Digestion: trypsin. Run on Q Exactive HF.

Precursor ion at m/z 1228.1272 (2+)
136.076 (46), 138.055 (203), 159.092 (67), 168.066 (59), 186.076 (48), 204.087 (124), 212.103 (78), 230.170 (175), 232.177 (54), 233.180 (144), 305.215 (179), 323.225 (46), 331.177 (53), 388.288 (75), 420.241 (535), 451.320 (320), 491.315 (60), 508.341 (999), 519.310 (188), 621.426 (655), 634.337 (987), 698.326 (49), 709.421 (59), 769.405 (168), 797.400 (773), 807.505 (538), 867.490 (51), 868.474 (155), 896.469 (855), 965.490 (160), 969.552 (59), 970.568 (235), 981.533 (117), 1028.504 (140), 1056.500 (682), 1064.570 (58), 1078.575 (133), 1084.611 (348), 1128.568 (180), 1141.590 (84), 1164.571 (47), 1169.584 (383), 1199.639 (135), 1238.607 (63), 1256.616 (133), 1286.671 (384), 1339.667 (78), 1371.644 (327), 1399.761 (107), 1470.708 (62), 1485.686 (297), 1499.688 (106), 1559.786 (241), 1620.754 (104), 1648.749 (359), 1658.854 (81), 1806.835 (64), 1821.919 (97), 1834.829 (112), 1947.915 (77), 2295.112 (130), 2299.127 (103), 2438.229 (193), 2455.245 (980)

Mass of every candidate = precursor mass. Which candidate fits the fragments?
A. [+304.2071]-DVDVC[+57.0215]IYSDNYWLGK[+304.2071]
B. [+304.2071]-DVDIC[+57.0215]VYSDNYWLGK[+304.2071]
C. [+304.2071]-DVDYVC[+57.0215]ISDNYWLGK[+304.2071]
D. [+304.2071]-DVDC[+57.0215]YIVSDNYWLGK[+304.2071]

Chosen: C ([+304.2071]-DVDYVC[+57.0215]ISDNYWLGK[+304.2071]). Totals of matched b and y ions: 19 for A, 19 for B, 25 for C and 19 for D.

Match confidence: very high
Ion assignments:
- 451.320: y_1
- 508.341: y_2
- 621.426: y_3
- 807.505: y_4
- 970.568: y_5
- 1084.611: y_6
- 1199.639: y_7
- 1286.671: y_8
- 1399.761: y_9
- 1559.786: y_10
- 1658.854: y_11
- 1821.919: y_12
- 420.241: b_1
- 519.310: b_2
- 634.337: b_3
- 797.400: b_4
- 896.469: b_5
- 1056.500: b_6
- 1169.584: b_7
- 1256.616: b_8
- 1371.644: b_9
- 1485.686: b_10
- 1648.749: b_11
- 1834.829: b_12
- 1947.915: b_13
- 1238.607: b_8-H2O
- 491.315: a_2
- 769.405: a_4
- 868.474: a_5
- 1028.504: a_6
- 1141.590: a_7
- 1620.754: a_11
- 1806.835: a_12
- 2455.245: parent
- 136.076: immonium Y
- 159.092: immonium W
- 305.215: intact tag